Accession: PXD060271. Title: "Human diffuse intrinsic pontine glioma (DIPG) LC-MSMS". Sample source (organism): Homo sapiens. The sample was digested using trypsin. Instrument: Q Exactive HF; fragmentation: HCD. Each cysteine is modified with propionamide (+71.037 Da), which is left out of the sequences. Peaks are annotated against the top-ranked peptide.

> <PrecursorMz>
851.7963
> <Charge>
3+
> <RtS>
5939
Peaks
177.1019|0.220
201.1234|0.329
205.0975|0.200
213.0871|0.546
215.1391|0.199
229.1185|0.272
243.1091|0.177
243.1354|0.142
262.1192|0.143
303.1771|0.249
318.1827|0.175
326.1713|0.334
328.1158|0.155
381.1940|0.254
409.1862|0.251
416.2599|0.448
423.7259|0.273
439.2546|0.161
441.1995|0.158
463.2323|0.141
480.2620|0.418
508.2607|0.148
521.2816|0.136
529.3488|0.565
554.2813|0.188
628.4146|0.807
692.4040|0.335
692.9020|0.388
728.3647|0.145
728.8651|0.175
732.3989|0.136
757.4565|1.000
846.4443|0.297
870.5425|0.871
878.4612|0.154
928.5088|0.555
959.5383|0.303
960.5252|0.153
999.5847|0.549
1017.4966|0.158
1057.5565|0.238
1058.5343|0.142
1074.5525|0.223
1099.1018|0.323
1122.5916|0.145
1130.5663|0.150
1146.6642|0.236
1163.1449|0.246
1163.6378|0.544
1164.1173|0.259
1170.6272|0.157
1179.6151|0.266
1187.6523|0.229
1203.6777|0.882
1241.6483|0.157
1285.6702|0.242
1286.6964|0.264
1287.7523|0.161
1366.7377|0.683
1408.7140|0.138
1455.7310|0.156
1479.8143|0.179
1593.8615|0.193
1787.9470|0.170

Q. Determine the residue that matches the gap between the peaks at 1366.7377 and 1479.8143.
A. The observed gap, 113.0766, agrees with the residue mass of leucine or isoleucine (L/I), 113.0841.

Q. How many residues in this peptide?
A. It contains 22 residues.

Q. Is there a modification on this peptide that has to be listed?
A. None to report.

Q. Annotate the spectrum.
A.
- int(GF-CO), 177.10
- a(2), 201.12
- int(GF), 205.10
- int(DP), 213.09
- int(EL-CO), 215.14
- b(2), 229.12
- int(EL), 243.14
- y(2), 303.18
- b(3), 326.17
- int(DPD), 328.12
- y(3), 416.26
- int(PDII), 439.25
- b(4), 441.20
- y(4), 529.35
- b(5), 554.28
- y(5), 628.41
- y(6), 757.46
- y(7), 870.54
- b(9), 960.53
- y(8), 999.58
- b(10), 1074.55
- y(9), 1146.66
- y(20)(2+), 1163.14
- y(20)(2+) iso1, 1163.64
- b(11)-NH3, 1170.63
- b(11), 1187.65
- y(10), 1203.68
- y(11), 1366.74
- y(12), 1479.81
- y(13), 1593.86
- y(15), 1787.95

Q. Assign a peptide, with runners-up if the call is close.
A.
* IDPDIIVGHNIYGFELEVLLQR - 0.99

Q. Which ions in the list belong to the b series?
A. b2, b3, b4, b5, b9, b10 and b11.

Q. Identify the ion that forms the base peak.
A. The peak at m/z 757.4565 belongs to y(6), i.e. the last 6 residues (EVLLQR), charge 1+.

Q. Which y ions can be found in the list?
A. y2, y3, y4, y5, y6, y7, y8, y9, y10, y11, y12, y13, y15 and y20.

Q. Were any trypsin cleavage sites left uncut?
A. No site was missed.